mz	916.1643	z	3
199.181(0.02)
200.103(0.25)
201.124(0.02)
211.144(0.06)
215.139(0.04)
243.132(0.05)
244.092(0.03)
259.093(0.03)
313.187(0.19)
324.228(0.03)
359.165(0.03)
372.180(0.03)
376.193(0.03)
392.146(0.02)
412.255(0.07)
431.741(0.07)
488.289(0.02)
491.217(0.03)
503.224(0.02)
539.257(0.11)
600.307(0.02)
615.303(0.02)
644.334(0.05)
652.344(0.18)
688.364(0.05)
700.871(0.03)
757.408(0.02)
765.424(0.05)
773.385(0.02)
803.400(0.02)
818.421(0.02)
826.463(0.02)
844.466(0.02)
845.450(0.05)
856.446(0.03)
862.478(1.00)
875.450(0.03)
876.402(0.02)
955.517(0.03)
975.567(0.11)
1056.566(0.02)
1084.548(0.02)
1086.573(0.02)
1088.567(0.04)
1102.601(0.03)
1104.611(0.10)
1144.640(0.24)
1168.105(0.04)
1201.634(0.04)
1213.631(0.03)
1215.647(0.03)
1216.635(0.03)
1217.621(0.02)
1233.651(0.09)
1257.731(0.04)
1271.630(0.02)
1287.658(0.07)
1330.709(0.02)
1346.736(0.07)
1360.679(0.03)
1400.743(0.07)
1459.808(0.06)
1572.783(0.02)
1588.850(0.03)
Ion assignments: 376.193 = y3 +NSR, 539.257 = y4 +Y, 652.344 = y5 +L, 765.424 = y6 +I, 862.478 = y7 +P, 431.741 = y7++, 975.567 = y8 +L, 488.289 = y8++, 1104.611 = y9 +E, 1233.651 = y10 +E, 1346.736 = y11 +L, 1459.808 = y12 +L, 1588.850 = y13 +E, 1168.105 = y19++, 200.103 = b2 +AQ, 313.187 = b3 +I, 412.255 = b4 +V, 688.364 = b6 +FE, 803.400 = b7 +D, 1287.658 = b11, 644.334 = b11++, 1400.743 = b12 +L, 700.871 = b12++, 757.408 = b13++ +L, 359.165 = y3-NH3, 844.466 = y7-H2O, 845.450 = y7-NH3, 1086.573 = y9-H2O, 1215.647 = y10-H2O, 1216.635 = y10-NH3, 211.144 = LP internal, 215.139 = EL-CO internal, 243.132 = EL internal, 259.093 = EE internal, 324.228 = LPI internal, 392.146 = FED internal, 491.217 = VFED internal
Proposed peptide: AQIVFEDLNKELLEELPILYNSR, probability 99%
Modified residues: none
Formula: C125H200N30O39
Error: +4.4 ppm
Backbone bonds with an ion: 16 of 22
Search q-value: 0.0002
Neutral mass: 2745.471 Da
Order taken from the database: A1-Q2, F5-E6, L8-K10, N21-R23

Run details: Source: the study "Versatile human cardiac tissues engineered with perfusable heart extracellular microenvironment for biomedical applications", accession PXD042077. The sample is from Sus scrofa domesticus. Experimental condition: material: decellularized heart extracellular matrix hydrogel. Protease for the digest: trypsin. Instrument used: Q Exactive HF. Fragmentation used: HCD.